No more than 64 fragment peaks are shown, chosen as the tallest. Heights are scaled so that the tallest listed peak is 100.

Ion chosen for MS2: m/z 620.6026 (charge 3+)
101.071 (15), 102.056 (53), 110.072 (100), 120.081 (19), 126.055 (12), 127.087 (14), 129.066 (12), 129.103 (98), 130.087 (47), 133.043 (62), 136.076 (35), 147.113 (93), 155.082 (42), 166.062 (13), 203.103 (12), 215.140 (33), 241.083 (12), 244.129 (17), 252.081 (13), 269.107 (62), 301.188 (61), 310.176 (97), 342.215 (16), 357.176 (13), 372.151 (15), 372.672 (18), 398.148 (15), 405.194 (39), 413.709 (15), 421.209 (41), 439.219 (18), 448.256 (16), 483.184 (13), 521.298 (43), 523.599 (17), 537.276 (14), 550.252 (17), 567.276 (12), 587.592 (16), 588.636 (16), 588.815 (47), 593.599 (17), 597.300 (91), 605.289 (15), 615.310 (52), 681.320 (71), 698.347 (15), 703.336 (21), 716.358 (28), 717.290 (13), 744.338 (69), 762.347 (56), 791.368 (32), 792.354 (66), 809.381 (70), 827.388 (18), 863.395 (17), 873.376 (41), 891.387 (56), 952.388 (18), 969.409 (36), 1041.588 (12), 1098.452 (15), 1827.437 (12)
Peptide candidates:
1. ELRSEM(ox)EC(cam)QNQEYK [99%]
Monoisotopic mass: 1858.7826 Da | Precursor mass error: +1.8 ppm | Cleavages seen: 9 of 13 | Protein: Keratin, type I cytoskeletal 13 (KRT13, P13646) | Residues: 376-389 | Precursor neutral mass: 1858.786 Da | Order taken from the database: E1-E5
Peak assignments: y(1)-18 = 129.103, y(2) = 310.176, y(1) = 147.113, b(5)-18 = 597.300, y(5) = 681.320, y(6) = 809.381, b(6)-18 = 744.338, y(6)-17 = 792.354, imm. C(cam) = 133.043, b(7) = 891.387, b(6) = 762.347, a(1) = 102.056, b(5) = 615.310, y(1)-17 = 130.087, y(3)-18 = 421.209, b(7)-18 = 873.376, y(6)^2+ = 405.194, y(7) = 969.409, imm. Y = 136.076, a(2) = 215.140, y(6)-18 = 791.368, y(3) = 439.219, b(7)-64 = 827.388, b(6)-18^2+ = 372.672, y(7)-17 = 952.388, a(7) = 863.395, y(4)-17 = 550.252, b(6)-64 = 698.347, int NQE = 372.151, y(8) = 1098.452, imm. Q = 101.071, y(4) = 567.276

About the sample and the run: The sample under study is from Homo sapiens. Experimental condition: material: stimulated saliva; extract: LysC and trypsin digest; method: nano-LC C18 reversed phase, Q Exactive HF, top12 DDA HCD. Fragmentation was done with HCD.